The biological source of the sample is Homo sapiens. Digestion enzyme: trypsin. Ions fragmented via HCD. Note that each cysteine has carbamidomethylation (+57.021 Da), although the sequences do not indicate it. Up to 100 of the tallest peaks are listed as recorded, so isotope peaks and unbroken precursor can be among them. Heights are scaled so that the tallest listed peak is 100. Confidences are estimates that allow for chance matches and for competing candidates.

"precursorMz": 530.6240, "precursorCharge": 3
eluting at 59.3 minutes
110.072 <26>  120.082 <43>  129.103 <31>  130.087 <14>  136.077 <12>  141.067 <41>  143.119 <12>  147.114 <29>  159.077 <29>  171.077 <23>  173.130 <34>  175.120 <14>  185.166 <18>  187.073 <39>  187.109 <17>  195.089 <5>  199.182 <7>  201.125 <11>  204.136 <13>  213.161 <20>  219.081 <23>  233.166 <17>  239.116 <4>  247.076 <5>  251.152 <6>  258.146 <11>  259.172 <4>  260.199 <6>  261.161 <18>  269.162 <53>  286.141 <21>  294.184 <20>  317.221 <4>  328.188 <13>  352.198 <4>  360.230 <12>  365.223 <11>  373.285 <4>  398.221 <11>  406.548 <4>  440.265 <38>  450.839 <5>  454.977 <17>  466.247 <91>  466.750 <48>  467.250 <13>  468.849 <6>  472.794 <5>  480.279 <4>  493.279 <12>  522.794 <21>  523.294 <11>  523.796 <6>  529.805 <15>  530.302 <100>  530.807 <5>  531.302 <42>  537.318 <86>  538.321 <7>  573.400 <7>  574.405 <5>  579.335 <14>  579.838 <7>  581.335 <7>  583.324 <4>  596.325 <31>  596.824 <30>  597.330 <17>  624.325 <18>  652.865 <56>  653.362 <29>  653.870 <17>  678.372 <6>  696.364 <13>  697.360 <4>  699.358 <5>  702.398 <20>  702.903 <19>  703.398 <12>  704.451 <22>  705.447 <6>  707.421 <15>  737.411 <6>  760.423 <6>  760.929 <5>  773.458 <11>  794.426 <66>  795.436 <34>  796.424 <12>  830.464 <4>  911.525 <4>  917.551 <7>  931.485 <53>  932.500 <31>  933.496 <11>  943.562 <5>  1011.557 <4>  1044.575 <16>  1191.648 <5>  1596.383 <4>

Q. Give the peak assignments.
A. immonium H (110.072); immonium F (120.082); y1-H2O (129.103); y1-NH3 (130.087); y1 (147.114); a2 (159.077); internal VL-CO (185.166); b2 (187.073); internal HG (195.089); internal VL (213.161); internal LF-CO (233.166); internal IH (251.152); a3 (258.146); internal LF (261.161); b3 (286.141); y2 (294.184); internal DVL (328.188); internal VLF (360.230); y3 (365.223); internal FIH (398.221); y9^2 (466.247); y9^2 M+1 (466.750); y9^2 M+2 (467.250); y5 (493.279); y10^2 (522.794); y10^2 M+1 (523.294); y10^2 M+2 (523.796); y11^2 (596.325); y11^2 M+1 (596.824); y11^2 M+2 (597.330); y6 (624.325); y12^2 (652.865); y12^2 M+1 (653.362); y13^2 (702.398); y13^2 M+1 (702.903); y7 (737.411); y8 (794.426); prec^2 (795.436); y9 (931.485); y10 (1044.575); y11 (1191.648)

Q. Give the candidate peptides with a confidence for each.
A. ADVLFIHGLMGAAFK - very strong, 99%

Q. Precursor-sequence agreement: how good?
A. The calculated m/z comes out at 530.6218, for an error of +4.1 ppm.